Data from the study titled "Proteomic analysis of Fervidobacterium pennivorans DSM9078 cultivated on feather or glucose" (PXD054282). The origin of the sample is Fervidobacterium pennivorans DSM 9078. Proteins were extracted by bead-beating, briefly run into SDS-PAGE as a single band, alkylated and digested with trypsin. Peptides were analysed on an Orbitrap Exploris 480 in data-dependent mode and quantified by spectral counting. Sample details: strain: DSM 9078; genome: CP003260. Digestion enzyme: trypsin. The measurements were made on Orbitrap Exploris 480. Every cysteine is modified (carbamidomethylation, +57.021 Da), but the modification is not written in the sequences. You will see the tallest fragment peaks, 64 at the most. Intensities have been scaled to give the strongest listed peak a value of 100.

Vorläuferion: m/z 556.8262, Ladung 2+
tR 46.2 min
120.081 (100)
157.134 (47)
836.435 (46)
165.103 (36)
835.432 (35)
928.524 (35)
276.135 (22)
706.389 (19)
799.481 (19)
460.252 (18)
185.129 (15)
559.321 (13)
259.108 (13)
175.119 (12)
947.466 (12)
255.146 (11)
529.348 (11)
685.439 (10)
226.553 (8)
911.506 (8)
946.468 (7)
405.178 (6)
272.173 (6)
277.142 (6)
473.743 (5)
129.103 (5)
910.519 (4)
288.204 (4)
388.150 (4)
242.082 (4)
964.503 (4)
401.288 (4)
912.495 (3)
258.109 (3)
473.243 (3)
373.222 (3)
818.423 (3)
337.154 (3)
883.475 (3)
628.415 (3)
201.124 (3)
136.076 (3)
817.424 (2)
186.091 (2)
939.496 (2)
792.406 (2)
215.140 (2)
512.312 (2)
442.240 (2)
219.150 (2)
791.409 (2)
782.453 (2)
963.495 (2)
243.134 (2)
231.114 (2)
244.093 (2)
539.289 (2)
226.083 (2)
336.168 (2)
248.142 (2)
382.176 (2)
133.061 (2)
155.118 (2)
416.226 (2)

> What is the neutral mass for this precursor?
Take the m/z, subtract 1.00728, multiply what remains by 2, and you get 1111.638 Da.

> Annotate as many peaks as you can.
175.12 → y1 +R
288.20 → y2 +I
401.29 → y3 +I
529.35 → y4 +Q
628.42 → y5 +V
685.44 → y6 +G
799.48 → y7 +N
928.52 → y8 +E
185.13 → b2 +AI
782.45 → y7-NH3
910.52 → y8-H2O
157.13 → a2

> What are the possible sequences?
#1 AIENGVQIIR (confidence 99%)
Probable second peptide in the scan: FQEFVSTPR [z=2] - y2 272.17, b2 276.14, y3 373.22, b3 405.18, y4 460.25, y5 559.32, y6 706.39, y7 835.43, y8 963.50